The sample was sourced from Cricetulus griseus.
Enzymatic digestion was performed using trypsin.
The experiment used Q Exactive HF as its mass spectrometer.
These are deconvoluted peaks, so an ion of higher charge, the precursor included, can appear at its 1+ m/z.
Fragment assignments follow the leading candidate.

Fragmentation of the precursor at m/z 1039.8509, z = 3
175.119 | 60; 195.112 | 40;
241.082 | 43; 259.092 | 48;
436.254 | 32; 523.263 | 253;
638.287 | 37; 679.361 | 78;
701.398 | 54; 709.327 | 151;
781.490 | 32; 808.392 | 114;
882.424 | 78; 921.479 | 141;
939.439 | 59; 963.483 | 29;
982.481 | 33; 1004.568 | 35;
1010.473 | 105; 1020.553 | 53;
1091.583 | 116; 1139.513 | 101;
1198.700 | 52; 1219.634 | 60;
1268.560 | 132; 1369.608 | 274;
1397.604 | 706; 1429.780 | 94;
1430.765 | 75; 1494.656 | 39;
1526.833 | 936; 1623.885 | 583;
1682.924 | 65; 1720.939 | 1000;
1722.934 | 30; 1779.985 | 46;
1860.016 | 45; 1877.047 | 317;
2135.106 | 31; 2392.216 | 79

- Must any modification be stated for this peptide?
  Negative.

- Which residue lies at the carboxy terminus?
  Arginine, written R.

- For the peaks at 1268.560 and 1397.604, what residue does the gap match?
  Subtraction gives 129.044, which matches the residue mass of glutamate (E) (129.043).

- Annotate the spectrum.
  y1 +R	175.119
y4 +SFN	523.263
y5 +D	638.287
y6 +A	709.327
y7 +V	808.392
y8 +L	921.479
y9 +V	1020.553
y10 +A	1091.583
y11 +Q	1219.634
y13 +PL	1429.780
y14 +P	1526.833
y15 +P	1623.885
y16 +P	1720.939
b11	882.424
b12 +G	939.439
b13 +A	1010.473
b14 +E	1139.513
b15 +E	1268.560
b16 +E	1397.604
b17 +P	1494.656
a13	982.481
a16	1369.608
int. PP	195.112
int. EE-H2O	241.082
int. EE	259.092
int. PPLQ	436.254

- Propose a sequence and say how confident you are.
  RGGGPGGGGTQGAEEEPPPPLQAVLVADSFNR
Match confidence: 0.99
Alternative assignments: none

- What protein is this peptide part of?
  Translation initiation factor eIF2B subunit epsilon (A0A8C2LPW1), residues 19 to 50 (shared; other genes: 3).

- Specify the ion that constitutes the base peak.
  Identity of m/z 1720.939: y16 - the last 16 residues (PPPPLQAVLVADSFNR), charge 1+.